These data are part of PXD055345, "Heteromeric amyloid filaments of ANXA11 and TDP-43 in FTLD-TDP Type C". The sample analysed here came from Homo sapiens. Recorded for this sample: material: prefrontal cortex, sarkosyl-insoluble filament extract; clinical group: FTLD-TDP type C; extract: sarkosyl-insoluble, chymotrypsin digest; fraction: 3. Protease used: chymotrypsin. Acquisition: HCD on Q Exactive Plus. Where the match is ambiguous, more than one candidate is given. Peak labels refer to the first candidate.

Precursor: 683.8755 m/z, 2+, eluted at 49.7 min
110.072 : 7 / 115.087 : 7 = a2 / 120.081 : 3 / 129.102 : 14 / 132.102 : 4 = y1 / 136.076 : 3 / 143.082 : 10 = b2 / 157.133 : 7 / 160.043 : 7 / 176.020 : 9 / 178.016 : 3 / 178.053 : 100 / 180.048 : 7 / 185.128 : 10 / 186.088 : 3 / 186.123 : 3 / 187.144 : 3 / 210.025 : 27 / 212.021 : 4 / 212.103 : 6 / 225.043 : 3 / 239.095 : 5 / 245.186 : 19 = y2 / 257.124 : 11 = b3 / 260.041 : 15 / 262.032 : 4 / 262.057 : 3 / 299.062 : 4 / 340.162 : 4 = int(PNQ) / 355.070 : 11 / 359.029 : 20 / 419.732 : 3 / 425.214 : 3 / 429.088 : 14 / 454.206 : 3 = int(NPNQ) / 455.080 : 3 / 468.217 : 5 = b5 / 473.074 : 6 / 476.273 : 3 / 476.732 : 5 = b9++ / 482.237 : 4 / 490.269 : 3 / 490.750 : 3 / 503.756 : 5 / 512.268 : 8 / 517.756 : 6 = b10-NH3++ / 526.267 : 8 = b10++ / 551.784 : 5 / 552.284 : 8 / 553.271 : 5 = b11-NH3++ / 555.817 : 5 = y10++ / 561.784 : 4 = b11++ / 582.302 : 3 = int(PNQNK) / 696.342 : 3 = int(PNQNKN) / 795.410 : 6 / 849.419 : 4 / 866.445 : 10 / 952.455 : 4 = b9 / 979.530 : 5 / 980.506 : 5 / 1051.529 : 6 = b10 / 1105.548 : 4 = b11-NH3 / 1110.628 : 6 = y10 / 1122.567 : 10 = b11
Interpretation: AANPNQNKNVALL (99%)
Modified residues: none
Molecular formula: C58H99N19O19
Calculated monoisotopic mass: 1365.7365 Da
Bonds covered: 7 of 12
Organism: Homo sapiens
Precursor neutral mass: 1365.736 Da